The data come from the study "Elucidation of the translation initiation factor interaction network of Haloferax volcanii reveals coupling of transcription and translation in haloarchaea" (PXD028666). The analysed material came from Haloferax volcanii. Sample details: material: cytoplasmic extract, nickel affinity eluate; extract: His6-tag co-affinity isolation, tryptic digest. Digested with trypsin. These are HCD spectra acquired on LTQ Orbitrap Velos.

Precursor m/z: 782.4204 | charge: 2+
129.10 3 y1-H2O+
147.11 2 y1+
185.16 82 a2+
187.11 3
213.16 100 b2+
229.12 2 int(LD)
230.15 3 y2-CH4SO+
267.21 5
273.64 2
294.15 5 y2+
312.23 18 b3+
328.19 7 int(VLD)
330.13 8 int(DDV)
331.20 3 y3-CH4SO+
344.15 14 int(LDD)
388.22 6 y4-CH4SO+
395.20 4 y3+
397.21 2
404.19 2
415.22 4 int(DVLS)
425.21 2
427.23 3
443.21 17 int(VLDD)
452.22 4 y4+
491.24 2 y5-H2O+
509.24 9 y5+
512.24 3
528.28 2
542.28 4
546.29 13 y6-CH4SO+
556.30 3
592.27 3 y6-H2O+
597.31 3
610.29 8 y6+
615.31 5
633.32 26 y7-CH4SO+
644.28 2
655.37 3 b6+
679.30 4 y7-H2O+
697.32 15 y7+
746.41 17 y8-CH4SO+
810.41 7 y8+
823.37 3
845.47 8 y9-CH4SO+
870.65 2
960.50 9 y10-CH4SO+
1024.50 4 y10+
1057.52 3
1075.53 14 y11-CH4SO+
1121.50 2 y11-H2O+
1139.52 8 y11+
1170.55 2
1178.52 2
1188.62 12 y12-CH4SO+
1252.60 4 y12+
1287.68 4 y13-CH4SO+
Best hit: VLVLDDVLSTGGTM(ox)K, 99%
Modified residues: oxidation on M14 | Formula: C67H118N16O24S | Mass error: +2.4 ppm | Intensity explained: 90% | Cleavages seen: 13 of 14 | Source protein: HGPRTase-like protein 1 (HVO_1072, D4GVR1) | Residues: 117-131 | Order not fixed by the main ion series: V1-L2